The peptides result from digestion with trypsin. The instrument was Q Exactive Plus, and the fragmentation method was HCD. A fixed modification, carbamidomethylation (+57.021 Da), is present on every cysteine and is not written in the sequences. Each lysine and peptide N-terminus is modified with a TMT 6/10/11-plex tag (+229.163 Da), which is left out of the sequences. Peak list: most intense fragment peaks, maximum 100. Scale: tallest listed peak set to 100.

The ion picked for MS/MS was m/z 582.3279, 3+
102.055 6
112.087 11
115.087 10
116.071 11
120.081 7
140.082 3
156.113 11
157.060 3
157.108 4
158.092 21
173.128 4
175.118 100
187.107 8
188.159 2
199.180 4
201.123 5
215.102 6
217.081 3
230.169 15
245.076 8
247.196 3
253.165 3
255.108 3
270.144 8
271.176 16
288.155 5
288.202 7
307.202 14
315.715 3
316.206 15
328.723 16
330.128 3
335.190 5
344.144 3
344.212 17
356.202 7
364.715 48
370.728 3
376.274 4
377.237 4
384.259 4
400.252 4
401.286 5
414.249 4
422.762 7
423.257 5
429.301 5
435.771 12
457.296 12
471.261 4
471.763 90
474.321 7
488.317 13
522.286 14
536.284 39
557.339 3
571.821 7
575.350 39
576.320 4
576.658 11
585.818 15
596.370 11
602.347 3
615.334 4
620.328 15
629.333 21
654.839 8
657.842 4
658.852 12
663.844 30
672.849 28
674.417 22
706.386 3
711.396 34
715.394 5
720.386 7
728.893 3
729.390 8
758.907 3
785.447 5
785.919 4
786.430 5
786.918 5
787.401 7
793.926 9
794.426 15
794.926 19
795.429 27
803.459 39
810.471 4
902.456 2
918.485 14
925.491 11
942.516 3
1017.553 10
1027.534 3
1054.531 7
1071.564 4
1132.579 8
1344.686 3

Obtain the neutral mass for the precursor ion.
1743.962 Da, which is the difference m/z − 1.00728 multiplied by 3.

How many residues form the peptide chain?
13 residues in total.

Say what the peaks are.
y1 +R	175.118
y2 +L	288.202
y3 +L	401.286
y4 +S	488.317
y5 +S	575.350
y6 +V	674.417
y7 +E	803.459
y8 +D	918.485
y9 +V	1017.553
y10 +D	1132.579
b1 +N	344.212
b2 +L	457.296
b3^2 +R	307.202
b4^2 +D	364.715
b5^2 +V	414.249
b6 +D	942.516
b6^2	471.763
b7 +E	1071.564
b7^2	536.284
b8^2 +V	585.818
b9^2 +S	629.333
b10 +S	1344.686
b10^2	672.849
b11^2 +L	729.390
y1-18	157.108
y1-17	158.092
y2-17	271.176
y3-17	384.259
y5-18	557.339
y7-18	785.447
y7-17	786.430
b3-17	596.370
b4-17	711.396
b4-17^2	356.202
b5-17	810.471
b6-17	925.491
b7-17	1054.531
b9-18^2	620.328
b10-18^2	663.844
b11-18^2	720.386
a2	429.301
parent-18^3	576.320
parent-17^3	576.658
internal-SL-28	173.128
internal-VS	187.107
internal-SL	201.123
internal-DV	215.102
internal-DE-28	217.081
internal-DE	245.076
internal-SSL-18	270.144
internal-SSL	288.155
internal-DVD	330.128
internal-VDE	344.144
immonium E	102.055
immonium R-17	112.087
tag ion	230.169

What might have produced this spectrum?
NLRDVDEVSSLLR, high

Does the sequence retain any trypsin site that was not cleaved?
Number missed: 1, directly after R3.

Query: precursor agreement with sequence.
The expected m/z is 582.3300, making the error -3.6 ppm.

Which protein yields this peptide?
T-complex protein 1 subunit theta (Cct8, P42932), residues 153 to 165; the same sequence is also encoded elsewhere (other genes: 1).

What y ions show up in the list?
y1, y2, y3, y4, y5, y6, y7, y8, y9 and y10.